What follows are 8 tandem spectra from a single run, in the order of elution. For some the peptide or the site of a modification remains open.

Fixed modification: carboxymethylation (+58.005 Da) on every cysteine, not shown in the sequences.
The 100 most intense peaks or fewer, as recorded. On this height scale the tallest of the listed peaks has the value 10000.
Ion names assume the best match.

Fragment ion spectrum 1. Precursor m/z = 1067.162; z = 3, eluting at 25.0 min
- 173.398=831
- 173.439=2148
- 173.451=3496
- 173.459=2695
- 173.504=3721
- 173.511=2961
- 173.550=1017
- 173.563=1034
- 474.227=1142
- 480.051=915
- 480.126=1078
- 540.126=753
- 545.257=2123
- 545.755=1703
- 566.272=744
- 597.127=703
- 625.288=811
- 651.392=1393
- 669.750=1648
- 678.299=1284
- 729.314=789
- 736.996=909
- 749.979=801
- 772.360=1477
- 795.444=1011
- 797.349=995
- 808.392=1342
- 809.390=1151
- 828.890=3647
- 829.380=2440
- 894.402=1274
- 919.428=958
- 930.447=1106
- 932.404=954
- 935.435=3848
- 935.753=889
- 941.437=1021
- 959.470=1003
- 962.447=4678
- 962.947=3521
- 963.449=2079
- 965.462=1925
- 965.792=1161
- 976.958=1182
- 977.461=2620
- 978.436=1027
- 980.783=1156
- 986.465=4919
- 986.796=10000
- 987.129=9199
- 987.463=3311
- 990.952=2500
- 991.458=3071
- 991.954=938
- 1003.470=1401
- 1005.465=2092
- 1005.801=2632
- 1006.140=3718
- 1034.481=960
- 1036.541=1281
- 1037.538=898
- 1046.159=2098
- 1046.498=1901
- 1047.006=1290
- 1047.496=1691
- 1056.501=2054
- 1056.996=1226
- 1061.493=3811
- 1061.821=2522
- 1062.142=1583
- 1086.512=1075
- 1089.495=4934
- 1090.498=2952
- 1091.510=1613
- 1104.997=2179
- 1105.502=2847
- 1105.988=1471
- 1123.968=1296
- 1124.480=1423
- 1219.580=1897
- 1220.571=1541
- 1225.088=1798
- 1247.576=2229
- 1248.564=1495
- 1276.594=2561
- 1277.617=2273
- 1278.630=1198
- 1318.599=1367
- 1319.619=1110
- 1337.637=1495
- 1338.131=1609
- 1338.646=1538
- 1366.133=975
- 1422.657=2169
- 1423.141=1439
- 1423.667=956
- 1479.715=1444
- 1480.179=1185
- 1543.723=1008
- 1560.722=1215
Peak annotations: y4 (474.227), y6 +GM(ox) (678.299), y8 +LQ (919.428), y10 +P(ox)G (1089.495), y10++ (545.257), y12 +GT (1247.576), y13 +A (1318.599), y20++ (962.447), y21++ +G (990.952), y29++ (1337.637), y30++ +G (1366.133), y31++ +P(ox) (1422.657), b15 (1219.580), b16 +G (1276.594), b19 +PP(ox)G (1543.723), b19++ (772.360), b20++ +P(ox) (828.890), b23++ +PGA (941.437), b24++ +A (976.958), b25++ +G (1005.465), y16-CH4SO (1479.715), y20-CH4SO++ (930.447), precursor-NH3+++ (1061.493), y10++ M+1 (545.755), y20++ M+1 (962.947), y20++ M+2 (963.449), b24++ M+1 (977.461), y21++ M+1 (991.458), y21++ M+2 (991.954), precursor-NH3+++ M+1 (1061.821), y10 M+1 (1090.498), y10 M+2 (1091.510), y29++ M+1 (1338.131)
Interpretation: GGAGP(ox)P(ox)GPEGGKGPAGPP(ox)GP(ox)PGAAGTP(ox)GLQGM(ox)P(ox)GER (less likely) / GGAGP(ox)P(ox)GPEGGKGPAGP(ox)PGPP(ox)GAAGTP(ox)GLQGM(ox)P(ox)GER (less likely) / GGAGP(ox)P(ox)GPEGGKGPAGP(ox)P(ox)GPPGAAGTP(ox)GLQGM(ox)P(ox)GER (less likely)
Localization is not certain.

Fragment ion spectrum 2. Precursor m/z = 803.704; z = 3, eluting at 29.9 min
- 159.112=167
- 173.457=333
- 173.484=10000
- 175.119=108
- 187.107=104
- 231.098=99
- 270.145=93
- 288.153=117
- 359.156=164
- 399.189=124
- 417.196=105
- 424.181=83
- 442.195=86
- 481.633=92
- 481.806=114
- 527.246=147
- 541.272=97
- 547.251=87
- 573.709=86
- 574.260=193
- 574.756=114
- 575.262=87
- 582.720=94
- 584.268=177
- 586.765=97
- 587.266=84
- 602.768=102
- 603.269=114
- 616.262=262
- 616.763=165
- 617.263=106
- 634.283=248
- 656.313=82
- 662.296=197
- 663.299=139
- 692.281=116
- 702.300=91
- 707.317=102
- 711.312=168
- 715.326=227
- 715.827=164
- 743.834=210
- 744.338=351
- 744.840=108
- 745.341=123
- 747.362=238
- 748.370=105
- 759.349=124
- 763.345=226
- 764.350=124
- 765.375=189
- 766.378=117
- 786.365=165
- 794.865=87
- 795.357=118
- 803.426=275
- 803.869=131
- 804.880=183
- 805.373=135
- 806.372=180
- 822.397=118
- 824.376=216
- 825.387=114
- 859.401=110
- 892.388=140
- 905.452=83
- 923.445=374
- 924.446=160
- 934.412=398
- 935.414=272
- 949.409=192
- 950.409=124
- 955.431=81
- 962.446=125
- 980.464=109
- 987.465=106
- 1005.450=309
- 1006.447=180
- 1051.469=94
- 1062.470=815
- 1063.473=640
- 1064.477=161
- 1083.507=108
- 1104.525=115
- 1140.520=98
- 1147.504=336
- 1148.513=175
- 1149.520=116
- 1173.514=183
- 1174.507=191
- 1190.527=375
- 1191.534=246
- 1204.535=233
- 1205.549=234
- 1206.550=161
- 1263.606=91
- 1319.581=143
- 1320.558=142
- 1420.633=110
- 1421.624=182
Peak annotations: y1 +R (175.119), y6 (662.296), y7 +T (763.345), y8 +E (892.388), y9 +G (949.409), y11 +PT (1147.504), y11++ (574.260), y12 +G (1204.535), y12++ (602.768), y14++ +PQ (715.326), y15++ +G (743.834), b5 (442.195), b9 (824.376), b10 +V (923.445), b11 +G (980.464), y5-CH4SO (541.272), y11-CH4SO (1083.507), b5-H2O (424.181), b9-H2O (806.372), b10-H2O (905.452), b11-H2O (962.446), y12++ M+1 (603.269), y6 M+1 (663.299), y14++ M+1 (715.827), y15++ M+1 (744.338), y15++ M+2 (744.840), y15++ M+3 (745.341), y7 M+1 (764.350), b10 M+1 (924.446), y9 M+1 (950.409), y11 M+1 (1148.513), y11 M+2 (1149.520)
Interpretation: TGP(ox)P(ox)GP(ox)P(ox)GVVGPQGPTGETGPM(ox)GER (less likely) / TGP(ox)P(ox)GP(ox)P(ox)GVVGPQGPTGETGP(ox)MGER (less likely)
Localization is not certain.

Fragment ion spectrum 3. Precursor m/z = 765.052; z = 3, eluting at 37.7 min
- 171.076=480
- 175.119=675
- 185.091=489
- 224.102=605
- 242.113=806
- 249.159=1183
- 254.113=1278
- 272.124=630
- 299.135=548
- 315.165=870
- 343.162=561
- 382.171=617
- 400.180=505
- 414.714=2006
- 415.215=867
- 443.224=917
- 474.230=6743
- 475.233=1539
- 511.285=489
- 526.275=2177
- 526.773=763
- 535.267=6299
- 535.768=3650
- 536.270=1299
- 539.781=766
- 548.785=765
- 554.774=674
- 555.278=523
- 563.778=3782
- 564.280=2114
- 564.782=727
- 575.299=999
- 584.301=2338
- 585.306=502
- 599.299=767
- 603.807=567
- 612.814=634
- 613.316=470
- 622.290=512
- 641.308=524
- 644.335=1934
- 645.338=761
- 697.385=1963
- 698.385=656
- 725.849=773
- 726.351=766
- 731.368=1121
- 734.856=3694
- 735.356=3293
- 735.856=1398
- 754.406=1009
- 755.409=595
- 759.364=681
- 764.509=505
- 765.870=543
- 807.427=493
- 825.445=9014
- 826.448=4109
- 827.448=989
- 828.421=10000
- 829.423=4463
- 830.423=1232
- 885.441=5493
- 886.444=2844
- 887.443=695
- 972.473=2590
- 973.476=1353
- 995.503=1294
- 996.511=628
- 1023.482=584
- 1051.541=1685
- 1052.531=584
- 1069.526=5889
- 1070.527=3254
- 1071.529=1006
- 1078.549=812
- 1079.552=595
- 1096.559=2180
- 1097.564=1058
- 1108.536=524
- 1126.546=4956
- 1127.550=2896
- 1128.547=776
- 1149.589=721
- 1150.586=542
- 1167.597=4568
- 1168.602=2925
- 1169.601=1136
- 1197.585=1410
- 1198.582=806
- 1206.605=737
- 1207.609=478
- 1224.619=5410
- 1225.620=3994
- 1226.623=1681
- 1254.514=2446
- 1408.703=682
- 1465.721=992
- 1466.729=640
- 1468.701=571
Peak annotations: no assignments
Interpretation: no reliable match

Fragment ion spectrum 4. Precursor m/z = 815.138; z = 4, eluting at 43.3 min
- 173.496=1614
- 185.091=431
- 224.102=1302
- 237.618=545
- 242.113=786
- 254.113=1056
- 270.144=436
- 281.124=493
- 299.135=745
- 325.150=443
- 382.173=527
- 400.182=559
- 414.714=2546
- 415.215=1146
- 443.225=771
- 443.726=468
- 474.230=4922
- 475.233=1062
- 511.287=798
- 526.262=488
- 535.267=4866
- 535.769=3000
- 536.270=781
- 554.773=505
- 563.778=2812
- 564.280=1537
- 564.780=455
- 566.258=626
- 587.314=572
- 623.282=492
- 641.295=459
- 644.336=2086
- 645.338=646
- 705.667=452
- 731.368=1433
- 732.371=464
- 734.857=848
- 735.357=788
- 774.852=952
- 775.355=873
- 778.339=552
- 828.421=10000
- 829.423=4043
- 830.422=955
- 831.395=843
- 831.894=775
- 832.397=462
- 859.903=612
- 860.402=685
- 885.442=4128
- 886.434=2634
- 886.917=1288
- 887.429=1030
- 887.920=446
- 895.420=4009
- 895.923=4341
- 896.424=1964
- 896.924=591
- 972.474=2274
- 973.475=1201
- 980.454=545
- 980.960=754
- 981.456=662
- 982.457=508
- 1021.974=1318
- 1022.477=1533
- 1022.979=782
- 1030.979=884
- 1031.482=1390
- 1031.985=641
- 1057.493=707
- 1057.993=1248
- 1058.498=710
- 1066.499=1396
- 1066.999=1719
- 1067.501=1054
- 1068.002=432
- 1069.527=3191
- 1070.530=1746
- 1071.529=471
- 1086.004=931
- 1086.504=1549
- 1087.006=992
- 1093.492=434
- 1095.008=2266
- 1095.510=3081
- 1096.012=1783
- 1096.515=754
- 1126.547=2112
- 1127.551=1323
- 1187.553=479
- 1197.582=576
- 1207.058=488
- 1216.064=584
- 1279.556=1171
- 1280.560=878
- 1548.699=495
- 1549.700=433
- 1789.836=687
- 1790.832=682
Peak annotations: y4 (474.230), y4++ (237.618), y5 +L (587.314), y6 +G (644.336), y7 +S (731.368), y8 +P (828.421), y8++ (414.714), y9 +G (885.442), y9++ (443.225), y10 +S (972.474), y11 +P (1069.527), y11++ (535.267), y12 +G (1126.547), y12++ (563.778), y13 +A (1197.582), y16++ +P(ox)GT (734.857), b3 +GPS (242.113), b4 +G (299.135), b7 +PP(ox)G (566.258), b12 (1093.492), b14 +GE (1279.556), b17 +P(ox)GV (1548.699), b17++ (774.852), b18++ +L (831.395), b19++ +G (859.903), b20 +A (1789.836), b20++ (895.420), b22++ +P(ox)G (980.454), b23++ +T (1030.979), b24++ +A (1066.499), b25++ +G (1095.008), y11-H2O++ (526.262), y12-H2O++ (554.773), b3-H2O (224.102), b4-H2O (281.124), b23-H2O++ (1021.974), b24-H2O++ (1057.493), b24-NH3++ (1057.993), b25-H2O++ (1086.004), b25-NH3++ (1086.504), internal PS (185.091), internal P(ox)GV (270.144), internal GPP(ox)G (325.150), internal P(ox)GTAG (400.182), internal P(ox)GVLGA (511.287), y8++ M+1 (415.215), y9++ M+1 (443.726), y4 M+1 (475.233), y11++ M+1 (535.769), y11++ M+2 (536.270), y12++ M+1 (564.280), y12++ M+2 (564.780), y6 M+1 (645.338), y7 M+1 (732.371), y16++ M+1 (735.357), b17++ M+1 (775.355), y8 M+1 (829.423), y8 M+2 (830.422), b18++ M+1 (831.894), b18++ M+2 (832.397), b19++ M+1 (860.402), b20++ M+1 (895.923), b20++ M+2 (896.424), b20++ M+3 (896.924), y10 M+1 (973.475), b22++ M+1 (980.960), b22++ M+2 (981.456), b23-H2O++ M+1 (1022.477), b23-H2O++ M+2 (1022.979), b23++ M+1 (1031.482), b23++ M+2 (1031.985), b24-NH3++ M+1 (1058.498), b24++ M+1 (1066.999), b24++ M+2 (1067.501), b24++ M+3 (1068.002), y11 M+1 (1070.530), y11 M+2 (1071.529), b25-NH3++ M+1 (1087.006), b25++ M+1 (1095.510), b25++ M+2 (1096.012), b25++ M+3 (1096.515), y12 M+1 (1127.551), b14 M+1 (1280.560), b17 M+1 (1549.700), b20 M+1 (1790.832)
Interpretation: GPSGPP(ox)GP(ox)DGNKGEP(ox)GVLGAP(ox)GTAGPSGPSGLP(ox)GER (about even) / GPSGP(ox)P(ox)GPDGNKGEP(ox)GVLGAP(ox)GTAGPSGPSGLP(ox)GER (less likely)
Localization is not certain.

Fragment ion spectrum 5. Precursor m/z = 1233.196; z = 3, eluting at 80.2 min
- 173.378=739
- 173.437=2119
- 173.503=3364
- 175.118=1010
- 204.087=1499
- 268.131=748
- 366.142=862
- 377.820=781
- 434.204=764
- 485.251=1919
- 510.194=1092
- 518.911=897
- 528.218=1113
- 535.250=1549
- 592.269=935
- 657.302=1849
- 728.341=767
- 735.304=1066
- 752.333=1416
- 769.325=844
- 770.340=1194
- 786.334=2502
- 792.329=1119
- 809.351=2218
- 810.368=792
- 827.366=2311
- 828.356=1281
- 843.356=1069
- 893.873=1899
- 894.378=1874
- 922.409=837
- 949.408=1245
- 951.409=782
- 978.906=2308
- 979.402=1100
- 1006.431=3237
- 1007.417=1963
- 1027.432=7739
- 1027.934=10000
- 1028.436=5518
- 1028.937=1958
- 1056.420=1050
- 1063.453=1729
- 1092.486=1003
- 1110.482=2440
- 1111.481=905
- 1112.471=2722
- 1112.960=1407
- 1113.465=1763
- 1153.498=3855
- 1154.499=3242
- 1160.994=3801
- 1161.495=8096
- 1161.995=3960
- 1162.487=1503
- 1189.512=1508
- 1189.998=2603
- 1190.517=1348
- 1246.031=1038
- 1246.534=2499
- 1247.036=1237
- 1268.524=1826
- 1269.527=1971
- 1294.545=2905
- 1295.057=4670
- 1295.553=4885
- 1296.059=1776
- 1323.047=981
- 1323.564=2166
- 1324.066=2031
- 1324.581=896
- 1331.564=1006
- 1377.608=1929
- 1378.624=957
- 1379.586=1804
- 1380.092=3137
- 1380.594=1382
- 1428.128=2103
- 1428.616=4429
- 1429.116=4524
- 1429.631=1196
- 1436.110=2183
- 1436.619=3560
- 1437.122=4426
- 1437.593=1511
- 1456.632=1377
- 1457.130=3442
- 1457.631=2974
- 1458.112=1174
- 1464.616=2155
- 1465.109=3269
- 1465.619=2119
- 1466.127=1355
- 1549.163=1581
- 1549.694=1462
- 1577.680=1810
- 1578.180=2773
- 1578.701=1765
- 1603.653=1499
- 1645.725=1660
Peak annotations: y1 +R (175.118), y3 +FY (485.251), y5 +GD (657.302), y6 +E (786.334), y7 +Y (949.408), y8 +G (1006.431), y9 +F (1153.498), y10 +D (1268.524), y16++ (893.873), y18++ +P(ox)G (978.906), y19++ +P (1027.432), y21++ +P(ox)G (1112.471), y22++ +P (1160.994), y23++ +G (1189.512), y24++ +P(ox) (1246.031), y25++ +P (1294.545), y26++ +G (1323.047), y27++ +P(ox) (1379.586), y28++ +P(ox) (1436.110), y29++ +G (1464.616), b9 (770.340), b10 +G (827.366), b13 +P(ox)P(ox)G (1110.482), b16 +PP(ox)G (1377.608), y6-NH3 (769.325), b9-H2O (752.333), b10-H2O (809.351), b11-H2O (922.409), b13-H2O (1092.486), b17-H2O (1456.632), internal P(ox)GP (268.131), internal P(ox)GPP(ox)GP (535.250), y16++ M+1 (894.378), y18++ M+1 (979.402), y19++ M+1 (1027.934), y19++ M+2 (1028.436), y19++ M+3 (1028.937), b13 M+1 (1111.481), y9 M+1 (1154.499), y22++ M+1 (1161.495), y22++ M+2 (1161.995), y22++ M+3 (1162.487), y24++ M+1 (1246.534), y24++ M+2 (1247.036), y10 M+1 (1269.527), y25++ M+1 (1295.057), y25++ M+2 (1295.553), y25++ M+3 (1296.059), y27++ M+1 (1380.092), y27++ M+2 (1380.594), y28++ M+1 (1436.619), y28++ M+2 (1437.122), y29++ M+1 (1465.109), y29++ M+2 (1465.619), y29++ M+3 (1466.127)
Interpretation: GSQGSQGPAGP(ox)P(ox)GPP(ox)GPP(ox)GPP(ox)GPSGGGYDFGYEGDFYR (more likely than not)

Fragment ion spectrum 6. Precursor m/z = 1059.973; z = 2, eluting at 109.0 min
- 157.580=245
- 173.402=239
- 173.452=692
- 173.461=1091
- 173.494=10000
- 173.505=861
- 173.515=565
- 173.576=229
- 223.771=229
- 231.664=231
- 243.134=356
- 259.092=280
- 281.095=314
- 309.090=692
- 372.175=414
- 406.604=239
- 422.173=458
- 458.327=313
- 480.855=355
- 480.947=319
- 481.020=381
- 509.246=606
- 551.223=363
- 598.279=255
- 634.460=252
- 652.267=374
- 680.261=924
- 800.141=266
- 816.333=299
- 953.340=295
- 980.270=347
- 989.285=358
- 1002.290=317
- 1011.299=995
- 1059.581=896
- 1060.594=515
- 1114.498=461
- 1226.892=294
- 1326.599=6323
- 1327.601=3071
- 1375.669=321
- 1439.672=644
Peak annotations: y4 (509.246), y9 (1114.498), y11 +PD (1326.599), y12 +I (1439.672), b2 +CF (309.090), b3 +I (422.173), b4 +E (551.223), b5 +E (680.261), a2 (281.095), a5 (652.267), internal IEE (372.175), y11 M+1 (1327.601)
Interpretation: CFIEEIPDETM(diox)VIGNYR (less likely)

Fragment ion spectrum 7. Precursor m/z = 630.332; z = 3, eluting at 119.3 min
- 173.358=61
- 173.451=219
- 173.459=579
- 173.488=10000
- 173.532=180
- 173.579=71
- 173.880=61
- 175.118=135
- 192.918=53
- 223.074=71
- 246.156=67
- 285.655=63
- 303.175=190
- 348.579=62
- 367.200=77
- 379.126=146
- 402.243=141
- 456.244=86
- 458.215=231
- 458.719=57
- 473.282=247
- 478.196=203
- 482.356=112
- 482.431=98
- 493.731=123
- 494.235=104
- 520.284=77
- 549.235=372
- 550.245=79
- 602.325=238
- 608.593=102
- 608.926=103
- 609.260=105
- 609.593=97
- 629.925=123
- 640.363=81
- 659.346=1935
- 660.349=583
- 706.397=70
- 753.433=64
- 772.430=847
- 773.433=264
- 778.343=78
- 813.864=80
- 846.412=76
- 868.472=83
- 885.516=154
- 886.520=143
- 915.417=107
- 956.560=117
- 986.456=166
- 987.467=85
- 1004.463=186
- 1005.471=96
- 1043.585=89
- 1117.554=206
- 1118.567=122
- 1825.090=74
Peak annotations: y1 +R (175.118), y2 +A (246.156), y3 +G (303.175), y4 +V (402.243), y5 +A (473.282), y6 +E (602.325), y7 +G (659.346), y8 +I (772.430), y9 +L (885.516), y10 +A (956.560), y11 +S (1043.585), y15++ (706.397), b3 +M(diox)SQ (379.126), b4 +V (478.196), b5 +A (549.235), b8 +PSL (846.412), b10 +SA (1004.463), b11 +L (1117.554), b9-H2O (915.417), b10-H2O (986.456), a2 (223.074), internal PSLSA (456.244), y7 M+1 (660.349), y8 M+1 (773.433), y9 M+1 (886.520), b10-H2O M+1 (987.467), b10 M+1 (1005.471), b11 M+1 (1118.567)
Interpretation: M(diox)SQVAPSLSALIGEAVGAR (highly likely)
Calculated mass: 1887.9724 Da
Matched intensity: 35%
Bond coverage: 14 of 18
Protein's organism: Sus scrofa
Order not fixed by the main ion series: M1-Q3, P6-L8

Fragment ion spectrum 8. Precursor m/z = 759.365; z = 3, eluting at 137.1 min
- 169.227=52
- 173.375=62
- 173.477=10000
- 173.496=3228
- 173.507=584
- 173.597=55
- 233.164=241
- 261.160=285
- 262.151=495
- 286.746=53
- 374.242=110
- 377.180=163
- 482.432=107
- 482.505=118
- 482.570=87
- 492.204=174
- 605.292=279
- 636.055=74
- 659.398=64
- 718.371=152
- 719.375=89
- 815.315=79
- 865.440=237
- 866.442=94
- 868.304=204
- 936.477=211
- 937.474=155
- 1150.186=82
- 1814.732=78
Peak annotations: y2 +SR (262.151), y3 +N(deam) (377.180), y4 +D (492.204), y5 +L (605.292), y6 +L (718.371), y7 +F (865.440), y8 +A (936.477), b2 +IF (261.160), b3 +L (374.242), a2 (233.164), y6 M+1 (719.375), y7 M+1 (866.442), y8 M+1 (937.474)
Interpretation: IFLPEDTYM(ox)DVAFLLDN(deam)SR (about even) / IFLP(ox)EDTYMDVAFLLDN(deam)SR (less likely)
Localization is not certain.

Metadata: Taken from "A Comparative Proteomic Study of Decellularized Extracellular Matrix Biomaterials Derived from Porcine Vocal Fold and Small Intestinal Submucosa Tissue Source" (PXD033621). Sample: Sus scrofa. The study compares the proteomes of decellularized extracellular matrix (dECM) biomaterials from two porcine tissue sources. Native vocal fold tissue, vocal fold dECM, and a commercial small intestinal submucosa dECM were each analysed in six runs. Experimental condition: material: small intestinal submucosa; treatment: decellularized (commercial). Proteolysis: trypsin. Data acquired on Orbitrap Fusion.